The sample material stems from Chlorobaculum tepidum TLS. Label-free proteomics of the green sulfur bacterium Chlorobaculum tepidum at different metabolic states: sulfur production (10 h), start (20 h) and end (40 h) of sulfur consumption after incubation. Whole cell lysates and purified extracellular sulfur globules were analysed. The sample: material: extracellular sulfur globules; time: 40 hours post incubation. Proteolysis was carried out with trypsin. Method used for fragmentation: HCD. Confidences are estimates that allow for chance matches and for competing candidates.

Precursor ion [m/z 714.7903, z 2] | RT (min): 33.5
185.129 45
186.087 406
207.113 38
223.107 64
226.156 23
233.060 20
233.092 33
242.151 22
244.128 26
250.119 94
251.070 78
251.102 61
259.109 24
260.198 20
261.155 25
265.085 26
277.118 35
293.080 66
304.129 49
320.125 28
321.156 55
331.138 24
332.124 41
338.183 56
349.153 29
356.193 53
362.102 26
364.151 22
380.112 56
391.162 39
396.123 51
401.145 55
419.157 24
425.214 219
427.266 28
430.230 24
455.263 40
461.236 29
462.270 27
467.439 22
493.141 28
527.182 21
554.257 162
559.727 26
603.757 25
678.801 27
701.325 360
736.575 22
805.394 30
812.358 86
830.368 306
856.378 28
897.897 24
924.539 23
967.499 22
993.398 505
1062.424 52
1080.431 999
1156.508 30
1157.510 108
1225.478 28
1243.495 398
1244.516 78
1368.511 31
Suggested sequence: ANYSM(+31.99)EFESYR, highly likely
Molecular formula: C61H85N15O23S | Backbone bonds with an ion: 8 of 10 | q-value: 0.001 | Source protein: Elongation factor G (fusA-1, Q8KAG9)
Assignments: 186.087 [b2], 223.107 [internal YS-CO], 233.060 [internal SM(+31.99)-H2O], 233.092 [internal YS-H2O], 251.070 [internal SM(+31.99)], 251.102 [internal YS], 259.109 [internal EF-H2O], 265.085 [internal M(+31.99)E-CO], 277.118 [internal EF], 293.080 [internal M(+31.99)E], 321.156 [a3], 331.138 [b3-H2O], 332.124 [b3-NH3], 338.183 [y2], 349.153 [b3], 362.102 [internal SM(+31.99)E-H2O], 364.151 [internal FES], 380.112 [internal SM(+31.99)E], 419.157 [b4-NH3], 425.214 [y3], 527.182 [internal SM(+31.99)EF], 554.257 [y4], 701.325 [y5], 812.358 [y6-H2O], 830.368 [y6], 993.398 [y7], 1062.424 [y8-H2O], 1080.431 [y8], 1225.478 [y9-H2O], 1243.495 [y9]